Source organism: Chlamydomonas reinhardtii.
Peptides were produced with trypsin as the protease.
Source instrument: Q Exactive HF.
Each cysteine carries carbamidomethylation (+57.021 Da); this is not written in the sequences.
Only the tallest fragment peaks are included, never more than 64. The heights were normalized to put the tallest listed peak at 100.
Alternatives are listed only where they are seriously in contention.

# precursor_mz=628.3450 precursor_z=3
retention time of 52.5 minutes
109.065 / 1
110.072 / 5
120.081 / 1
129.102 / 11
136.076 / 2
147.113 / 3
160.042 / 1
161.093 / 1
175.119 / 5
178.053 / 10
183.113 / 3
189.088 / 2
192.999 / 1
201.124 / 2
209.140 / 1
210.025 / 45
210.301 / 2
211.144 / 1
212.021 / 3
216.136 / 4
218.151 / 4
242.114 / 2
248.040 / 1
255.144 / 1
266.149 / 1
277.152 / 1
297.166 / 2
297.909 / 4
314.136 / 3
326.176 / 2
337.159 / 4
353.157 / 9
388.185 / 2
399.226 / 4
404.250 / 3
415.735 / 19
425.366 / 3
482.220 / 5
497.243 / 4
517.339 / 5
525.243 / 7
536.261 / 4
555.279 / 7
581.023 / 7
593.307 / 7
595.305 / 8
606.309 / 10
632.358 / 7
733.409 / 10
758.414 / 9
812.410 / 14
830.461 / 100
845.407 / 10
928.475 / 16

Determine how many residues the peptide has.
A total of 18 residues.

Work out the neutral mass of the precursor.
M = (m/z − 1.00728) × 3 = 1882.013 Da.

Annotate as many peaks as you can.
147.113 (y1), 218.151 (y2), 404.250 (y4), 517.339 (y5), 632.358 (y6), 733.409 (y7), 830.461 (y8), 415.735 (y8²⁺), 189.088 (b2), 388.185 (b4), 525.243 (b5), 129.102 (y1-H2O), 201.124 (y2-NH3), 242.114 (b3-H2O), 606.309 (b6-H2O), 161.093 (a2), 211.144 (int(LP)), 216.136 (int(SK)), 314.136 (int(PTD)), 110.072 (imm H)

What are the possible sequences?
STAQHVTSKLPTDLSVAK (firm)